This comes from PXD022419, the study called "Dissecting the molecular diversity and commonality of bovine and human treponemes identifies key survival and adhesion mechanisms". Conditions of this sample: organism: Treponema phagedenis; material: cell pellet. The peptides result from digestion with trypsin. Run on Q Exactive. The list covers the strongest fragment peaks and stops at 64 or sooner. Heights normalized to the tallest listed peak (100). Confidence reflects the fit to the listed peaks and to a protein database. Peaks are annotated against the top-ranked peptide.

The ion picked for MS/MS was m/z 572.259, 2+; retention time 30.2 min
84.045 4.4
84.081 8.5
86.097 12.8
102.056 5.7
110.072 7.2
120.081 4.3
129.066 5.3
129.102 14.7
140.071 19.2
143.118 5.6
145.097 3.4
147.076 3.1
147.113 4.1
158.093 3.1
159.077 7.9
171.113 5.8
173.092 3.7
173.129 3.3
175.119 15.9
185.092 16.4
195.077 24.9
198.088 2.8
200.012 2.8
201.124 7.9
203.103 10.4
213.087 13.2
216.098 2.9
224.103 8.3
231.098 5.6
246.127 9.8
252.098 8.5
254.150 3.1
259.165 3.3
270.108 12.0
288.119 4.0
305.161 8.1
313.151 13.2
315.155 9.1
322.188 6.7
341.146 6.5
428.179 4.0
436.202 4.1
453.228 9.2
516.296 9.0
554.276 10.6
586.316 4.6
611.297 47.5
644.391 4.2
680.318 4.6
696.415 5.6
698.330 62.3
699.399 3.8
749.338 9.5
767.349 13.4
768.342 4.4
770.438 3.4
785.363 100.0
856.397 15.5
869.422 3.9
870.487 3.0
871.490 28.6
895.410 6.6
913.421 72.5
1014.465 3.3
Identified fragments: {"785.363": "y7+", "913.421": "y9+", "698.330": "y6+", "611.297": "y5+", "175.119": "y1+", "856.397": "y8+", "767.349": "y7-H2O+", "213.087": "b2-H2O+", "270.108": "b3-H2O+", "554.276": "y4+", "203.103": "a2+", "453.228": "y3+", "305.161": "y2-NH3+", "159.077": "int TG", "322.188": "y2+", "895.410": "y9-H2O+", "341.146": "b4-H2O+", "102.056": "a1+", "231.098": "b2+", "129.066": "int GA", "680.318": "y6-H2O+", "768.342": "y7-NH3+", "84.045": "imm. E-H2O", "120.081": "imm. F", "436.202": "y3-NH3+", "428.179": "b5-H2O+", "288.119": "b3+", "1014.465": "y10+", "158.093": "y1-NH3+", "216.098": "int GAS", "198.088": "int GAS-H2O"}
Best candidate: ETGASSGTMFR
Certainty: almost certain, 99%
Theoretical neutral mass: 1142.5026 Da; Bonds covered: 10 of 10; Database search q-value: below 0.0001; Protein: Formimidoylglutamase (hutG, A0AAE6M9M9); Location: 176-186; Precursor neutral mass: 1142.503 Da